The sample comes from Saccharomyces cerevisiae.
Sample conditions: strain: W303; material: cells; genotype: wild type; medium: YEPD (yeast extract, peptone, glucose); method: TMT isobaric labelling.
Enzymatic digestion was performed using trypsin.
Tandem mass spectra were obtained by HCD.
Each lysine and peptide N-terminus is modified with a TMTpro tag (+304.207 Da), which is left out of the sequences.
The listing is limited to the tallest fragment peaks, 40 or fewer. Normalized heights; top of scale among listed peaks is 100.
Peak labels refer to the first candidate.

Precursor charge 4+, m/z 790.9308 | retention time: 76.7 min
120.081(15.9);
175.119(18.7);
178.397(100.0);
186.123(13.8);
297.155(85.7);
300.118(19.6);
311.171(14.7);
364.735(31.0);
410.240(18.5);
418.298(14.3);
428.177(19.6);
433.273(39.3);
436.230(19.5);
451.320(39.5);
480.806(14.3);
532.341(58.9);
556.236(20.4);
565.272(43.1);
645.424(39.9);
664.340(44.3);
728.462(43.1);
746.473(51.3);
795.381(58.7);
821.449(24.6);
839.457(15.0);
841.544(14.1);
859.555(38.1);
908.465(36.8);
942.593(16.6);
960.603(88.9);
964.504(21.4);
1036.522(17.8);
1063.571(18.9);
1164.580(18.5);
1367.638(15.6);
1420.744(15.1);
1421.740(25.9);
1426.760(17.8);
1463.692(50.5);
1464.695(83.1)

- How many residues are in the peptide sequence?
  The peptide has 25 residues.

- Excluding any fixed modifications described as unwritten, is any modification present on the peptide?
  No, there is none to report.

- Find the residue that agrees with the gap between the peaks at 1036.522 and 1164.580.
  Peak-to-peak difference 128.058; matches glutamine (Q), residue mass 128.059.

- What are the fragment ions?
  y1	175.119
y3	436.230
y4	565.272
y5	664.340
y6	795.381
y7	908.465
y8	1036.522
y9	1164.580
y12	1463.692
b1	433.273
b2	532.341
b3	645.424
b4	746.473
b5	859.555
b6	960.603
b4-H2O	728.462
b5-H2O	841.544
b6-H2O	942.593
int. PAQ	297.155
int. PSD	300.118
int. PAQI	410.240
int. PSDQ	428.177
int. PSDQQ	556.236
immonium F	120.081
y12 M+1	1464.695

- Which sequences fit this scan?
  QVLTLTPAQIQSLPSDQQLMVENFR, 99%

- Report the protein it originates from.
  Protein PTI1 (PTI1, P39927), residues 396 to 420.

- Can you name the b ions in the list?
  b1, b2, b3, b4, b5 and b6.

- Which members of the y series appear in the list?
  y1, y3, y4, y5, y6, y7, y8, y9 and y12.